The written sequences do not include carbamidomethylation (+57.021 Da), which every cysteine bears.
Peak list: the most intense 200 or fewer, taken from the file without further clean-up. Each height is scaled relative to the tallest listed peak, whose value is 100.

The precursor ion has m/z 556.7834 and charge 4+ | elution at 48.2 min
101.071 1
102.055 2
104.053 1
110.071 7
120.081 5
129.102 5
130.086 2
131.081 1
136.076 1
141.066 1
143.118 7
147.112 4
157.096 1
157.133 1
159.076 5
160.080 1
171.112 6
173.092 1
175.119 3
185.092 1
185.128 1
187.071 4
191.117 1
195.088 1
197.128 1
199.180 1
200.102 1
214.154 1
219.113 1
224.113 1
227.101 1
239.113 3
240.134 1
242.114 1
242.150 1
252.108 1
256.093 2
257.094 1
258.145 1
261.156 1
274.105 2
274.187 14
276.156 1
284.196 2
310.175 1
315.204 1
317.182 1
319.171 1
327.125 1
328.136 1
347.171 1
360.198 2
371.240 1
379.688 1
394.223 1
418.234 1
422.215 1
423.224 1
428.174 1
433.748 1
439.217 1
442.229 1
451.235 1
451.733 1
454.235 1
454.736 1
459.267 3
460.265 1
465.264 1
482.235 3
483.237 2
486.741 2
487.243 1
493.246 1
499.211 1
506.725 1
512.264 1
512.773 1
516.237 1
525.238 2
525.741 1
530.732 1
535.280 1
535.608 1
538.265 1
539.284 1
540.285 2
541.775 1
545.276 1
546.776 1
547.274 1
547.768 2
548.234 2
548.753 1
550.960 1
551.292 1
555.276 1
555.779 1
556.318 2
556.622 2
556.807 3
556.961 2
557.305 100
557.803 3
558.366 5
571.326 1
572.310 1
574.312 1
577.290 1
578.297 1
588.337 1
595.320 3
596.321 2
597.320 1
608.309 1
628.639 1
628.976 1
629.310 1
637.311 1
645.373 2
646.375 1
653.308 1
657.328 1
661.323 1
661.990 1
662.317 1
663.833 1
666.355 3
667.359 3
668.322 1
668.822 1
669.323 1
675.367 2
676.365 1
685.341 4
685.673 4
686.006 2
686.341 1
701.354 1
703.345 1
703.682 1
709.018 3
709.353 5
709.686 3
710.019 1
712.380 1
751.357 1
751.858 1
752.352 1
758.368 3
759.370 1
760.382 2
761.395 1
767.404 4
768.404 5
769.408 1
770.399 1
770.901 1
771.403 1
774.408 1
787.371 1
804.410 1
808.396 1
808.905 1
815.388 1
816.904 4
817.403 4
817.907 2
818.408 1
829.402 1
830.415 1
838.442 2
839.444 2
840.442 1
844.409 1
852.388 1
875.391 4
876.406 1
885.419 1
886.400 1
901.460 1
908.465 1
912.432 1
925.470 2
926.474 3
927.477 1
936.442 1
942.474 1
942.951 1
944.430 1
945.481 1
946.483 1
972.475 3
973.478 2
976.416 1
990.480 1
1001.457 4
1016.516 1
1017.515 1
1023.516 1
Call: VAAVNHPSLPEHPDHALYEK
Conf.: 90%
Modifications: none; Mass error: -1.2 ppm; Explained intensity: 22%; Cleavages seen: 10 of 19; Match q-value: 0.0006; Order taken from the database: N5-H6, P7-L9, P10-H12, P13-L17
Peak assignments: y1 (147.112), y2 (276.156), y3 (439.217), y8 (972.475), y8 2+ (486.741), y11 2+ (668.322), y14 2+ (816.904), y16 3+ (628.639), y18 3+ (685.341), y19 3+ (709.018), b2 (171.112), b3 (242.150), y1-H2O (129.102), y1-NH3 (130.086), y2-H2O (258.145), y4-NH3 (535.280), y14-NH3 2+ (808.396), b6-H2O (574.312), a2 (143.118), a3 (214.154), internal AVNH (422.215), imm(E) (102.055), imm(H) (110.071), imm(Y) (136.076), y8 2+ M+1 (487.243), y16 3+ M+1 (628.976), y16 3+ M+2 (629.310), y11 2+ M+1 (668.822), y11 2+ M+2 (669.323), y18 3+ M+1 (685.673), y18 3+ M+2 (686.006), y18 3+ M+3 (686.341), y19 3+ M+1 (709.353), y19 3+ M+2 (709.686), y19 3+ M+3 (710.019), y14-NH3 2+ M+1 (808.905), y14 2+ M+1 (817.403), y14 2+ M+2 (817.907), y14 2+ M+3 (818.408), y8 M+1 (973.478)

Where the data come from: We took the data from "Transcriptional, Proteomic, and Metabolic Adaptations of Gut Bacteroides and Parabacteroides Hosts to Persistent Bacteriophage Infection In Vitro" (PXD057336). Enzyme: trypsin. Fragmentation by HCD; spectra measured on Orbitrap Exploris 480.